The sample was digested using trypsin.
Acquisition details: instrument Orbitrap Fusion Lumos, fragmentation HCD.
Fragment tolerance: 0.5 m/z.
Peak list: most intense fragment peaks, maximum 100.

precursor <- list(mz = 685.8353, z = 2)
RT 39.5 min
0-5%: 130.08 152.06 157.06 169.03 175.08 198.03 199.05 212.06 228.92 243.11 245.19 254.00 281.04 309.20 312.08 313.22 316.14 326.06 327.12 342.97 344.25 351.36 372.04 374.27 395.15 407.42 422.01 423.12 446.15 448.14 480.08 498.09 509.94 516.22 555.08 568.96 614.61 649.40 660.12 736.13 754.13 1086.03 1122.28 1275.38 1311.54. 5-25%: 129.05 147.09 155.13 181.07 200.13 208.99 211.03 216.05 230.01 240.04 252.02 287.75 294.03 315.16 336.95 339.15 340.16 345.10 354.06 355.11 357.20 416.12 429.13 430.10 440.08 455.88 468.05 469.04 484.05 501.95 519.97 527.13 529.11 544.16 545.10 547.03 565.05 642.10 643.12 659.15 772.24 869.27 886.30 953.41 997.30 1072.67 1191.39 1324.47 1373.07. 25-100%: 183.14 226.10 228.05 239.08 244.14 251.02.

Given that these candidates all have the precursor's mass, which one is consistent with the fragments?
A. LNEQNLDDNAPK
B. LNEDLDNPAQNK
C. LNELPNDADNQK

Candidate A. Matched b and y fragment ions: 10 for A, 3 for B and 3 for C.

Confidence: 99%
Interpreted peaks: 129.05 y(1)-H2O; 147.09 y(1); 200.13 a(2); 211.03 b(2)-NH3; 226.10 y(2)-H2O; 228.05 b(2); 244.14 y(2); 315.16 y(3); 339.15 b(3)-H2O; 357.20 b(3); 429.13 y(4); 468.05 b(4)-NH3; 527.13 y(5)-NH3; 544.16 y(5); 659.15 y(6); 660.12 y(6) M+1; 772.24 y(7); 869.27 y(8)-NH3; 886.30 y(8)